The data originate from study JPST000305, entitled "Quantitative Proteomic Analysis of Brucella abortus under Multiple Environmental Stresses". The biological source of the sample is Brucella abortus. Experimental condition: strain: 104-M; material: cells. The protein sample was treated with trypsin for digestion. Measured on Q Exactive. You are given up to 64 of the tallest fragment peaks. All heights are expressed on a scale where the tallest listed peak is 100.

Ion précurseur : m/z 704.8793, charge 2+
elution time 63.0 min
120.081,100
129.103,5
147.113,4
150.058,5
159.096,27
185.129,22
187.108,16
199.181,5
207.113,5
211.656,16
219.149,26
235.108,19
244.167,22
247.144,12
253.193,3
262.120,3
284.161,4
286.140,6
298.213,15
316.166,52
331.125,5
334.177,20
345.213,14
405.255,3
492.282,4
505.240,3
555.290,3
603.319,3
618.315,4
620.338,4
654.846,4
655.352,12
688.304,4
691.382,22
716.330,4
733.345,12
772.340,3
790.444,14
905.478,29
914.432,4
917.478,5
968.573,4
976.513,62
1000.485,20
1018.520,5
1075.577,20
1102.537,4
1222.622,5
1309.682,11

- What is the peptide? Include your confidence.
  VSFVADVAQFTPK
Estimated confidence: confident

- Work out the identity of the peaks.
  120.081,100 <imm(F)>
129.103,5 <y1-H2O>
147.113,4 <y1>
150.058,5 <?>
159.096,27 <?>
185.129,22 <?>
187.108,16 <b2>
199.181,5 <?>
207.113,5 <int(SF-CO)>
211.656,16 <?>
219.149,26 <int(FV-CO)>
235.108,19 <int(SF)>
244.167,22 <y2>
247.144,12 <int(FV)>
253.193,3 <?>
262.120,3 <?>
284.161,4 <?>
286.140,6 <int(VAD)>
298.213,15 <?>
316.166,52 <b3-H2O>
331.125,5 <?>
334.177,20 <b3>
345.213,14 <y3>
405.255,3 <?>
492.282,4 <y4>
505.240,3 <?>
555.290,3 <?>
603.319,3 <y5-NH3>
618.315,4 <?>
620.338,4 <y5>
654.846,4 <?>
655.352,12 <y12++>
688.304,4 <?>
691.382,22 <y6>
716.330,4 <?>
733.345,12 <?>
772.340,3 <?>
790.444,14 <y7>
905.478,29 <y8>
914.432,4 <?>
917.478,5 <b9>
968.573,4 <?>
976.513,62 <y9>
1000.485,20 <?>
1018.520,5 <?>
1075.577,20 <y10>
1102.537,4 <?>
1222.622,5 <?>
1309.682,11 <y12>

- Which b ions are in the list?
  b2, b3 and b9.

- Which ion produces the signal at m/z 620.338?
  The annotation at m/z 620.338 is y5, which stands for the last 5 residues (QFTPK), charge 1+.

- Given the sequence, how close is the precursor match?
  The theoretical m/z is 704.8772, which gives an error of +3.0 ppm.